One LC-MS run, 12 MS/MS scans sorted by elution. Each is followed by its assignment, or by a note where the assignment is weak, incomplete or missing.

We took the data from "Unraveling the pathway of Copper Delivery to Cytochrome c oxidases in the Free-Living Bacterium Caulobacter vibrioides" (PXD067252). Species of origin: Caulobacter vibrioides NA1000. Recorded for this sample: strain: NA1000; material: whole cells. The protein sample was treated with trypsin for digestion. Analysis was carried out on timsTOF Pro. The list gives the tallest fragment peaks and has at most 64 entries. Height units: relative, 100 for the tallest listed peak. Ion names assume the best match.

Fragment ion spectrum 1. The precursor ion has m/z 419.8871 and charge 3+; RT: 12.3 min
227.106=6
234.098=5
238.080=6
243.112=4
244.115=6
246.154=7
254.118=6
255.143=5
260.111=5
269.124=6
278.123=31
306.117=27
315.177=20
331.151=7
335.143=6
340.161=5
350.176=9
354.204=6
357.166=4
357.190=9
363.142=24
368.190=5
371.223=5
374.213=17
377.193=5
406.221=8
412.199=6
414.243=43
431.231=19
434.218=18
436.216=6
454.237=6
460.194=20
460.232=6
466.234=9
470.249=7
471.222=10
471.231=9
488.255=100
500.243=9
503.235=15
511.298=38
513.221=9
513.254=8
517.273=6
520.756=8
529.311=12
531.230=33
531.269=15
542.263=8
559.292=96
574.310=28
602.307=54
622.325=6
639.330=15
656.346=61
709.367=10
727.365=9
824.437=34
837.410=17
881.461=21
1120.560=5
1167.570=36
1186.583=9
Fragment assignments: y2+ 246.154, y4+ 374.213, y5+ 431.231, y6+ 488.255, y7+ 559.292, y8+ 656.346, y10+ 824.437, y11+ 881.461, b4+ 377.193, b5+ 434.218, b6+ 531.269, b7+ 602.307, b8++ 350.176, b12++ 471.231, b14++ 542.263, y4-NH3+ 357.190, y8-NH3+ 639.330, b6-H2O+ 513.254, a5+ 406.221, a7+ 574.310, int. T[-18.0106]GH-H2O 260.111, int. T[-18.0106]GH 278.123, int. T[-18.0106]GHG 335.143, int. PAGGG 340.161
Shortlist:
* VT[-18.0106]GHGPAPAGGGAAR, 85%
Calculated monoisotopic mass: 1256.6374 Da
Intensity explained: 55%
Protein: Cold shock protein (cspC, D9HP82)
Order not fixed by the main ion series: V1-H4

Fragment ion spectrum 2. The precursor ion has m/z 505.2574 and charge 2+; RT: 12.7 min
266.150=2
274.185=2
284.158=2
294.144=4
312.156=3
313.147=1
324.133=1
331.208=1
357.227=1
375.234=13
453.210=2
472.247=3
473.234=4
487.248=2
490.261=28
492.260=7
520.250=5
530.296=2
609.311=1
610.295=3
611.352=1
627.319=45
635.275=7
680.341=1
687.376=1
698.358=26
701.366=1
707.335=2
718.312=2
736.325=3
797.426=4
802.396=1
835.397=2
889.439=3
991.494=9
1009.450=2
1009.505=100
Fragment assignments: y2+ 274.185, y3+ 375.234, y4+ 490.261, y5+ 627.319, y6+ 698.358, y7+ 797.426, b3+ 312.156, b5+ 520.250, b6+ 635.275, b7+ 736.325, b8+ 835.397, y3-H2O+ 357.227, y4-H2O+ 472.247, y4-NH3+ 473.234, y5-H2O+ 609.311, y5-NH3+ 610.295, y6-H2O+ 680.341, b3-H2O+ 294.144, b7-H2O+ 718.312, a3+ 284.158, precursor+ 1009.505, int. HDTV 453.210
Shortlist:
* [-18.0106]-ETVAHDTVR, 70%

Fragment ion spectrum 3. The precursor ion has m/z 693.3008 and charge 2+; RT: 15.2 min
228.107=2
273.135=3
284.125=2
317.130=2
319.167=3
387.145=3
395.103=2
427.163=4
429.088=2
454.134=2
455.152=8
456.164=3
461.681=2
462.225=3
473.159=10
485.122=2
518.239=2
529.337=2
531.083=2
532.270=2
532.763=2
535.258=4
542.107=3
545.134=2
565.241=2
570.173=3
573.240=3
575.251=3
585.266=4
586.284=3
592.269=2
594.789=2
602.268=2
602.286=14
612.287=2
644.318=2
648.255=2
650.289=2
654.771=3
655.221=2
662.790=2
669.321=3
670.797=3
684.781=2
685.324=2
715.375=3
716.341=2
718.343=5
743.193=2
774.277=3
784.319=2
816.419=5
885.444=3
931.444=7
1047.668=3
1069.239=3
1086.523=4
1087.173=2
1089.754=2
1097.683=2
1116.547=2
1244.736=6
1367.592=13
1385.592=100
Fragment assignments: y3+ 319.167, y6+ 602.286, y7+ 715.375, y8+ 816.419, y9+ 931.444, y11++ 592.269, b4+ 455.152, b5+ 570.173, b7+ 784.319, y6-NH3+ 585.266, precursor-NH3++ 684.781, precursor+ 1385.592
Shortlist:
* SDDHN[+0.9840]TIPADGSR, 99%
Calculated monoisotopic mass: 1384.5855 Da
Intensity explained: 50%
Protein: DNA gyrase subunit A (gyrA, A0A0H3C8L4)
Order not fixed by the main ion series: S1-D2, D3-H4, P8-D10, G11-R13

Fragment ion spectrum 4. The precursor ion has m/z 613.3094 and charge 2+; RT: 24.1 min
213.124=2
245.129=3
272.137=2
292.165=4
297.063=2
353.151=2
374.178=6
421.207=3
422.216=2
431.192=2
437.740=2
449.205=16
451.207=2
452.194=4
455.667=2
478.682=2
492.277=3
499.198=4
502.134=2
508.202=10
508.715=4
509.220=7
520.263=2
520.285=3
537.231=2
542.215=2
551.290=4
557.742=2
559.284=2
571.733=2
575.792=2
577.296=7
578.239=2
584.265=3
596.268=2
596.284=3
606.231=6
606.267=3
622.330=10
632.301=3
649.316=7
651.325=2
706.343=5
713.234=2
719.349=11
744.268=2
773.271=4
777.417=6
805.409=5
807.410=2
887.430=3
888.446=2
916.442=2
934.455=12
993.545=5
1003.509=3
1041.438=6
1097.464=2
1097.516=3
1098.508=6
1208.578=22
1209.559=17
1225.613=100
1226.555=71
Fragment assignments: y4+ 449.205, y5+ 577.296, y6+ 706.343, y7+ 805.409, y8+ 934.455, y9+ 1097.516, b2+ 292.165, b3+ 421.207, b4+ 520.285, b5+ 649.316, b6+ 777.417, b7++ 437.740, b9++ 575.792, y4-H2O+ 431.192, y5-H2O+ 559.284, y8-H2O+ 916.442, b5-NH3+ 632.301, b8-H2O+ 1003.509, precursor+ 1225.613
Shortlist:
* KYEVEKPFEG, 99%
Calculated monoisotopic mass: 1224.6027 Da
Intensity explained: 42%
Protein: UvrABC system protein A (uvrA, A0A0H3CB72)
Order not fixed by the main ion series: F8-E9

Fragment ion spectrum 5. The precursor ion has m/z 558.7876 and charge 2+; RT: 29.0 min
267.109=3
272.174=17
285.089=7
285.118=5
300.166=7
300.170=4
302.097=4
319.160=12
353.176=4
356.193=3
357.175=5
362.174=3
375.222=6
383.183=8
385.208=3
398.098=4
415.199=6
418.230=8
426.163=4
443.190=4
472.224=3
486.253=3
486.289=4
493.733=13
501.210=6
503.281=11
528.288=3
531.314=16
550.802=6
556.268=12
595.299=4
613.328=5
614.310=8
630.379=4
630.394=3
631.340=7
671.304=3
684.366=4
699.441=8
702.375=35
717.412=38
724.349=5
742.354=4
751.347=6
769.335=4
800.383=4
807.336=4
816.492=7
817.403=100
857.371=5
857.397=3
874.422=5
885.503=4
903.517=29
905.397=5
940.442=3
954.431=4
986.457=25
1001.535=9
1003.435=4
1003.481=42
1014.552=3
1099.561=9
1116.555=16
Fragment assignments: y3+ 375.222, y4+ 503.281, y5+ 631.340, y6+ 702.375, y7+ 817.403, y8+ 1003.481, b2+ 300.170, b3+ 415.199, b6+ 742.354, y4-NH3+ 486.253, y5-H2O+ 613.328, y5-NH3+ 614.310, y6-H2O+ 684.366, y7-NH3+ 800.383, y8-NH3+ 986.457, y8-NH3++ 493.733, b6-H2O+ 724.349, a2+ 272.174, int. QLD 357.175, int. DAQQ 443.190, int. WDAQ 501.210
Shortlist:
* IWDAQQLDK, 99%
Calculated monoisotopic mass: 1115.5611 Da
Intensity explained: 51%
Protein: Cytochrome c (CCNA_01268, A0A0H3C7Q4)
Order not fixed by the main ion series: L7-K9

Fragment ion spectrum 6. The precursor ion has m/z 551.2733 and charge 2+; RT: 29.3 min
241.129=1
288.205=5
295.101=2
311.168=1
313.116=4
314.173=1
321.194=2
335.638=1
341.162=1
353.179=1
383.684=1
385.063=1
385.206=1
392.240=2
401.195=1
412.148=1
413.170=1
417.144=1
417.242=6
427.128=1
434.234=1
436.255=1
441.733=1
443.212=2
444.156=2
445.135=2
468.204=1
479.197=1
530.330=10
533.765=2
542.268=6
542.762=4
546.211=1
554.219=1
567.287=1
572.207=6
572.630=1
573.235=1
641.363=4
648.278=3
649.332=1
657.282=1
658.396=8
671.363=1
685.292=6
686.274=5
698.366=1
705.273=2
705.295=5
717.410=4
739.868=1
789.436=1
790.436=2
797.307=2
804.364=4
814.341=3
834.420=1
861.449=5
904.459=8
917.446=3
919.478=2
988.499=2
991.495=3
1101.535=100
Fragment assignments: y2+ 288.205, y3+ 417.242, y4+ 530.330, y5+ 658.396, y6+ 789.436, y7+ 904.459, b3+ 313.116, b4+ 444.156, b5+ 572.207, b6+ 685.292, b7+ 814.341, y5-NH3+ 641.363, b3-H2O+ 295.101, b4-NH3+ 427.128, b7-NH3+ 797.307, precursor-H2O++ 542.268, precursor-NH3++ 542.762, precursor+ 1101.535
Shortlist:
* QS[-18.0106]DMQIELR, 75%

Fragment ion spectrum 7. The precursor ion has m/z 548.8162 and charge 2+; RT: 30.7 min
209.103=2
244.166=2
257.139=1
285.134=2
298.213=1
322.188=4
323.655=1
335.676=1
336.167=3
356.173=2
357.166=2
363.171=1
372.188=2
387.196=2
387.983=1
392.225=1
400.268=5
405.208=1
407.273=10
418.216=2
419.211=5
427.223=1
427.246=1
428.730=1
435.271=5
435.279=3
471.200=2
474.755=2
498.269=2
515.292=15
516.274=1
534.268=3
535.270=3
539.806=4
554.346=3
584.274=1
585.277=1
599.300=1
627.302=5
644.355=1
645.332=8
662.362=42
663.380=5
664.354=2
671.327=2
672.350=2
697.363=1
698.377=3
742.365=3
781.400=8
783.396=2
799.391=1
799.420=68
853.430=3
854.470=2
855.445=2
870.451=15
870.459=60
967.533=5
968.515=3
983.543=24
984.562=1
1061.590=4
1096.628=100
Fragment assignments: y2+ 244.166, y3+ 400.268, y4+ 515.292, y5+ 662.362, y6+ 799.420, y7+ 870.459, y8+ 983.543, b3+ 298.213, b4+ 435.271, b6+ 697.363, y4-NH3+ 498.269, y5-H2O+ 644.355, y5-NH3+ 645.332, y7-NH3+ 853.430, y7-NH3++ 427.223, a4+ 407.273, precursor-H2O++ 539.806, precursor+ 1096.628, int. AH 209.103, int. HF-CO 257.139, int. HF 285.134, int. LAH 322.188, int. AHF 356.173, int. AHFD 471.200
Shortlist:
* LLAHFDRPK, 99%
Calculated monoisotopic mass: 1095.6189 Da
Intensity explained: 77%
Protein: Phosphoglycerate kinase (pgk, B8H4J9)
Order not fixed by the main ion series: P8-K9

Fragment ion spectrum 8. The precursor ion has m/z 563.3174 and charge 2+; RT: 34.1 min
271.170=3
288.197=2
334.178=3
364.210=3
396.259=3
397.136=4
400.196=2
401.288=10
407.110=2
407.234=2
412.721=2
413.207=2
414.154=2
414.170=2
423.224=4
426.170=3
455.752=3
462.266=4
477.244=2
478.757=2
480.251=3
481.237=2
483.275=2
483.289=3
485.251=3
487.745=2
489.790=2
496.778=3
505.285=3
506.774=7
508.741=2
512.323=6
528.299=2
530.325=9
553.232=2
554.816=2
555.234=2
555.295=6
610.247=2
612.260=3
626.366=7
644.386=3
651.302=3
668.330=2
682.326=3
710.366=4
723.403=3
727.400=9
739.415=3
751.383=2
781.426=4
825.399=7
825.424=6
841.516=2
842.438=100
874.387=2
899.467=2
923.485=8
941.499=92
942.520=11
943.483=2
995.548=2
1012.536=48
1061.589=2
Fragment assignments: y3+ 401.288, y4+ 512.323, y5+ 626.366, y6+ 727.400, y6++ 364.210, y7+ 842.438, y8+ 941.499, y9+ 1012.536, y9++ 506.774, y7-NH3+ 825.399, y7-H2O++ 412.721, y7-NH3++ 413.207, y8-H2O+ 923.485
Shortlist:
* IAVDTNE[-18.0106]LIR, 65%
* IAVDT[-18.0106]NELIR, 20%
Same sequence; the site is what is uncertain.
Protein: Beta sliding clamp (dnaN, B8GXP6)

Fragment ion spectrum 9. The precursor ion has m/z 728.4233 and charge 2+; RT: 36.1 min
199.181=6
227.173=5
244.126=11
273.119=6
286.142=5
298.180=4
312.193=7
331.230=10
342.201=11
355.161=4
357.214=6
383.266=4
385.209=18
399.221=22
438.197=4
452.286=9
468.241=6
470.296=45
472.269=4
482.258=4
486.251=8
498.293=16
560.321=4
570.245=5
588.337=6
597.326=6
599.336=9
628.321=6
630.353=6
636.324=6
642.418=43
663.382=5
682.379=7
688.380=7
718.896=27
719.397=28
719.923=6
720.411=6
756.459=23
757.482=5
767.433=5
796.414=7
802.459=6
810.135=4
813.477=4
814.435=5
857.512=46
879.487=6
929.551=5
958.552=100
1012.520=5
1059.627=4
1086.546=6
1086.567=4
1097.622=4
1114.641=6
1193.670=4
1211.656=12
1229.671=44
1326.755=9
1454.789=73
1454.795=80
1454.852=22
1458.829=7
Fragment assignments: y3+ 331.230, y6+ 642.418, y7+ 756.459, y8+ 857.512, y9+ 958.552, y11+ 1114.641, y12+ 1229.671, b2+ 227.173, b3+ 342.201, b4+ 399.221, b5+ 498.293, b6+ 599.336, b8+ 814.435, b10+ 1012.520, y11-NH3+ 1097.622, y12-H2O+ 1211.656, b7-H2O+ 682.379, b8-H2O+ 796.414, a2+ 199.181, a5+ 470.296, int. PTL 312.193, int. IDGV 385.209
Shortlist:
* LIDGVTTNPTLIAK, 99%
Calculated monoisotopic mass: 1454.8344 Da
Intensity explained: 51%
Protein: Probable transaldolase (tal, B8H6D3)
Order not fixed by the main ion series: P9-T10, I12-K14

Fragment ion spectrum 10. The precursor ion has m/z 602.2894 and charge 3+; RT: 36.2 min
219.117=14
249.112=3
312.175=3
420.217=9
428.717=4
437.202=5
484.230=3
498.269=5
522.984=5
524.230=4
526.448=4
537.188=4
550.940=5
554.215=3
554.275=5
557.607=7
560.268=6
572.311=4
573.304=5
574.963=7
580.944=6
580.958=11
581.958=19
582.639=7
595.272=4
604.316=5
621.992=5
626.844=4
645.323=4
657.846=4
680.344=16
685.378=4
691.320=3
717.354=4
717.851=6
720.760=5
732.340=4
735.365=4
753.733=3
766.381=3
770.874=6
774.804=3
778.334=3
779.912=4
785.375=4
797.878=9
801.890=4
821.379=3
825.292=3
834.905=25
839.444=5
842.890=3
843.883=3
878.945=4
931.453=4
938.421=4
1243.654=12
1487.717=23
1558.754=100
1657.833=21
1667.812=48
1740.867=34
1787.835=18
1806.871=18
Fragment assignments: y2+ 312.175, y4+ 645.323, y6+ 839.444, y6++ 420.217, y7++ 498.269, y9+ 1243.654, y11+ 1487.717, y12+ 1558.754, y13+ 1657.833, y11-H2O++ 735.365, y12-H2O++ 770.874, a2+ 219.117, precursor-CH4SO+++ 580.958
Shortlist:
* M[+15.9949]VAEDTFRPPWFHR, 99%
Calculated monoisotopic mass: 1803.8515 Da
Intensity explained: 37%
Protein: Homogentisate 1,2-dioxygenase (hmgA, B8H072)
Order not fixed by the main ion series: E4-D5, T6-F7, W11-F12, H13-R14

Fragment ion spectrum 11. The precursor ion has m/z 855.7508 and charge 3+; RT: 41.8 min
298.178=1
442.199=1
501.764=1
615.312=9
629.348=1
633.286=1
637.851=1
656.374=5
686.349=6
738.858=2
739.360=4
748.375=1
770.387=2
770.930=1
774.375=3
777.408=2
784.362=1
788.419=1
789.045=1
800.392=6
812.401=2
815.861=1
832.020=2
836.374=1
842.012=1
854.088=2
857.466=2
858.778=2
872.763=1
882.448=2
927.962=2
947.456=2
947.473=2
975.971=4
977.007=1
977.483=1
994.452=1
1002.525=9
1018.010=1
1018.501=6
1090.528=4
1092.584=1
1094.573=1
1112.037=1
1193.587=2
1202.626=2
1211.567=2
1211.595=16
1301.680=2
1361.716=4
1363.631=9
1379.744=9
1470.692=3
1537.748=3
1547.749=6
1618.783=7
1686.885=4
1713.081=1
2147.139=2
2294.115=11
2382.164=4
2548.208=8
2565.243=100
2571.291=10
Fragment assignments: y6+ 615.312, y7+ 686.349, y8+ 800.392, y9+ 947.456, y10+ 1018.501, y12+ 1202.626, y13+ 1301.680, y19++ 977.007, y22+ 2294.115, b13+ 1363.631, b14++ 738.858, b15+ 1547.749, b15++ 774.375, b16+ 1618.783, b19++ 975.971, y21-NH3++ 1090.528, precursor+ 2565.243
Shortlist:
* SPSPEDVAWSHAVIAAFNAPENAGK, 90%
Calculated monoisotopic mass: 2564.2296 Da
Intensity explained: 58%
Protein: Citrate lyase beta chain/citryl-CoA lyase subunit (CCNA_03774, A0A0H3CCF9)
Order not fixed by the main ion series: S1-S3, P4-D6, V7-A12, P20-K25

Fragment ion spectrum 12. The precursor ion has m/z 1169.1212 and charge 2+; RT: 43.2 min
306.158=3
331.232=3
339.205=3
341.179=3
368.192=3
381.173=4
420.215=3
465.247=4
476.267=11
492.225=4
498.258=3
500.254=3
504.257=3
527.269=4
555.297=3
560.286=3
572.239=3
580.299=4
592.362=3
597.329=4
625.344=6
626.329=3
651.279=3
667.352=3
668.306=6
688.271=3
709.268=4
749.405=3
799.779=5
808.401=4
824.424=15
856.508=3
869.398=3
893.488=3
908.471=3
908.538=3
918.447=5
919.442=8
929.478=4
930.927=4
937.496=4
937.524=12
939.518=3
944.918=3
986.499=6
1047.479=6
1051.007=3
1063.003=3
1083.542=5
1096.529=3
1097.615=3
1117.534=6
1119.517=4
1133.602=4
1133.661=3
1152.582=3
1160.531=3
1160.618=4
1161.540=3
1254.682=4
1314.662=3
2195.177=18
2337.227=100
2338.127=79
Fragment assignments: y2+ 306.158, y4+ 476.267, y9+ 918.447, y11+ 1117.534, y22+ 2195.177, y23++ 1133.602, b4+ 341.179, b9+ 824.424, b10+ 937.524, precursor-NH3++ 1160.618, precursor+ 2337.227
Shortlist:
* AAPTANVAQIAVLAQGQAAN[+0.9840]GLMR, 65%